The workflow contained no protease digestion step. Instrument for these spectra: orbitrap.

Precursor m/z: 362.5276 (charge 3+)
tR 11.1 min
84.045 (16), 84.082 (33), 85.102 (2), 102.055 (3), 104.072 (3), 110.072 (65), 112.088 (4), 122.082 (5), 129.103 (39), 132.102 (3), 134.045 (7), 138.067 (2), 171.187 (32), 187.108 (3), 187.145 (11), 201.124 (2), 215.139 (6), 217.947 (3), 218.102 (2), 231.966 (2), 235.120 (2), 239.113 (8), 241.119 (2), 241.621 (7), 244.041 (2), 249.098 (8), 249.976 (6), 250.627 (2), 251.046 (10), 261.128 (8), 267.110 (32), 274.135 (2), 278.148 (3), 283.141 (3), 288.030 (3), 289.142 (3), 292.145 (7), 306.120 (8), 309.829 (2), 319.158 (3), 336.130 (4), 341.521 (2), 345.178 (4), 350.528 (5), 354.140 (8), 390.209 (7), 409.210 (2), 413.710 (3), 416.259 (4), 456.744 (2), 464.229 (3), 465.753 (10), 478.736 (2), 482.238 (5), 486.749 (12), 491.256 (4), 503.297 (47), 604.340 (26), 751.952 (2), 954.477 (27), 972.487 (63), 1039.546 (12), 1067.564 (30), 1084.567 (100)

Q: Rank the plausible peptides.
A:
#1 HESKTSRQI | near certain

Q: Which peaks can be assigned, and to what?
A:
| m/z | ion |
|---|---|
| 84.045 | immonium E-H2O |
| 84.082 | immonium K-NH3 |
| 102.055 | immonium E |
| 110.072 | immonium H |
| 112.088 | immonium R-NH3 |
| 132.102 | y(1) |
| 239.113 | a(2) |
| 241.621 | b(4) 2+ |
| 249.098 | b(2)-H2O |
| 267.110 | b(2) |
| 283.141 | b(5)-H2O 2+ |
| 292.145 | b(5) 2+ |
| 336.130 | b(3)-H2O |
| 345.178 | internal ESK |
| 354.140 | b(3) |
| 413.710 | b(7) 2+ |
| 416.259 | y(3) |
| 464.229 | b(4)-H2O |
| 465.753 | y(8)-H2O 2+ |
| 482.238 | b(4) |
| 503.297 | y(4) |
| 604.340 | y(5) |
| 954.477 | b(8) |

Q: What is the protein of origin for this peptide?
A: Mdm2-binding protein (MTBP, Q96DY7), residues 814 to 822.

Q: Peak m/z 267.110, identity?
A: The identity of the m/z 267.110 peak is b(2): the first 2 residues (HE), charge 1+.

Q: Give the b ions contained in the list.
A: b2, b3, b4, b5, b7 and b8.

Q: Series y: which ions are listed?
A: y1, y3, y4 and y5.